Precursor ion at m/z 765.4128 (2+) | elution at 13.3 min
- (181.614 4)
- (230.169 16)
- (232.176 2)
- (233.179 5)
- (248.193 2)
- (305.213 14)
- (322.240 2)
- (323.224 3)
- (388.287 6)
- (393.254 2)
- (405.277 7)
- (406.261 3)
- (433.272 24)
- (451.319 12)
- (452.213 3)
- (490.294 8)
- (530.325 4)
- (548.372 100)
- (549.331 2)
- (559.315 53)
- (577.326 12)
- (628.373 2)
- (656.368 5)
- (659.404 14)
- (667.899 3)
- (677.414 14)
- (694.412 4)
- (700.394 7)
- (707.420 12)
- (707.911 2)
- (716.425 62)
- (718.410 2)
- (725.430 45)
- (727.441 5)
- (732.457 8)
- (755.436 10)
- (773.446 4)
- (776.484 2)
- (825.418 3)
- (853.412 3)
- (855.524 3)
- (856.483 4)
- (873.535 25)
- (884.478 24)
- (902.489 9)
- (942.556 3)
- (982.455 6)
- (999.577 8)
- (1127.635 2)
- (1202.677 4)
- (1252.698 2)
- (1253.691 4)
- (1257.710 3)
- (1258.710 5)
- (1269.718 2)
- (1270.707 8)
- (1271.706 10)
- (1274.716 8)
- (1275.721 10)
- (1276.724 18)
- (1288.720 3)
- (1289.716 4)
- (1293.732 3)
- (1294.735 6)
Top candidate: [+304.2071]-QGS[+79.9663]PVEPK[+304.2071]
Confidence in the match: 0.99
PTMs: a TMTpro tag on the N-terminus, phosphorylation on S3 and a TMTpro tag on K8
Calculated monoisotopic mass: 1528.8148 Da
Precursor mass error: -2.4 ppm
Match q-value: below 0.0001
Measured neutral mass: 1528.811 Da
Annotation: 451.32: y1 | 548.37: y2 | 677.41: y3 | 776.48: y4 | 873.54: y5 | 433.27: b1 | 490.29: b2 | 853.41: b5 | 982.46: b6 | 659.40: y3-H2O | 855.52: y5-H2O | 942.56: y6-H3PO4 | 999.58: y7-H3PO4 | 559.32: b3-H3PO4 | 656.37: b4-H3PO4 | 755.44: b5-H3PO4 | 884.48: b6-H3PO4 | 405.28: a1 | 825.42: a5 | 716.43: precursor-H3PO4(2+) | 305.21: whole tag

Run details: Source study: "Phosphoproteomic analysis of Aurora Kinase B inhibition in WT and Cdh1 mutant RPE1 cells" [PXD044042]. Organism: Homo sapiens. Conditions of this sample: strain: RPE1; material: cells; tmt mix: wild type and Cdh1 mutant, barasertib and untreated. The digesting enzyme was trypsin. Measured on Orbitrap Eclipse (HCD).